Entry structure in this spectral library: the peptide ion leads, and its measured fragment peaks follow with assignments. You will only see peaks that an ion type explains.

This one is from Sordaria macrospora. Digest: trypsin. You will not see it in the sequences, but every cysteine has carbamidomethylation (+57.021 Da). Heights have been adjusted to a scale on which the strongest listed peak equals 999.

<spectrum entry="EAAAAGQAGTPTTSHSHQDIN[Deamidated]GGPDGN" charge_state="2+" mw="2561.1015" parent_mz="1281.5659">
<MZ>257.124 270.109 272.124 325.151 343.162 384.151 385.137 396.189 402.162 414.200 442.155 459.183 499.183 516.206 581.265 582.255 599.281 613.218 614.205 631.235 652.299 670.313 744.311 810.373 828.378 1124.475 1178.500 1273.051 1333.595 1435.565 1717.694 1734.713 1801.744 1874.807 1875.777 1892.790 1913.865 1931.882 1963.817 2046.875 2148.920</MZ>
<rel_int>181 247 254 456 315 118 111 288 669 221 159 440 119 680 234 121 217 108 160 999 408 163 300 377 119 106 269 608 127 116 510 456 144 119 186 557 260 712 362 546 135</rel_int>
<ion>"internal AGQ" "internal GPD" "b3" "b4-H2O" "b4" "y4-H2O" "y4-NH3" "b5-H2O" "y4" "b5" "y5-NH3" "y5" "y6-NH3" "y6" "b7-H2O" "b7-NH3" "b7" "y7-H2O" "y7-NH3" "y7" "b8-H2O" "b8" "y8" "b10-H2O" "b10" "y11" "b25-NH3^2" "p-NH3^2" "b15-H2O" "y14" "y17-NH3" "y17" "b19-NH3" "y19-H2O" "y19-NH3" "y19" "b20-H2O" "b20" "y20" "b21" "y22"</ion>
</spectrum>
ID confidence: very likely, 85%